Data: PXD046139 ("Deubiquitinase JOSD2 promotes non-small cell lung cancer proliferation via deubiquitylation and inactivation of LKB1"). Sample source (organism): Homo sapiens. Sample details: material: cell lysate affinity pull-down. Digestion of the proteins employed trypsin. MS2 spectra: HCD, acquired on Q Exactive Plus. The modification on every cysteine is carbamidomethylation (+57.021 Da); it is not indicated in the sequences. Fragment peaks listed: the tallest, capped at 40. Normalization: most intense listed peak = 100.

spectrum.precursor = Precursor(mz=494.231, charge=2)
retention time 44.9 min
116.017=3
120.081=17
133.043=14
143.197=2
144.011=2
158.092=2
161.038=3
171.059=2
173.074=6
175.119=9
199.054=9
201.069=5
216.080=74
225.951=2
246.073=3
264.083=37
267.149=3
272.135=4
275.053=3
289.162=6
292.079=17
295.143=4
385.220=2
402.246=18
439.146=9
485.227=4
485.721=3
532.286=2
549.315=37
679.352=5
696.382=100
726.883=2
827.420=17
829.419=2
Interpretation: CMFFLNR - high, 99%
PTMs: only the fixed ones
Molecular formula: C44H66N12O10S2
Theoretical neutral mass: 986.4466 Da
Bonds covered: 6 of 6
From protein: Protein SON (SON, P18583)
Precursor neutral mass: 986.447 Da
Marked peaks:
116.017=3 "?"
120.081=17 "imm(F)"
133.043=14 "a1"
143.197=2 "?"
144.011=2 "?"
158.092=2 "y1-NH3"
161.038=3 "?"
171.059=2 "?"
173.074=6 "?"
175.119=9 "y1"
199.054=9 "?"
201.069=5 "?"
216.080=74 "?"
225.951=2 "?"
246.073=3 "?"
264.083=37 "a2"
267.149=3 "int FF-CO"
272.135=4 "y2-NH3"
275.053=3 "?"
289.162=6 "y2"
292.079=17 "b2"
295.143=4 "int FF"
385.220=2 "y3-NH3"
402.246=18 "y3"
439.146=9 "b3"
485.227=4 "parent-H2O²⁺"
485.721=3 "parent-NH3²⁺"
532.286=2 "y4-NH3"
549.315=37 "y4"
679.352=5 "y5-NH3"
696.382=100 "y5"
726.883=2 "?"
827.420=17 "y6"
829.419=2 "?"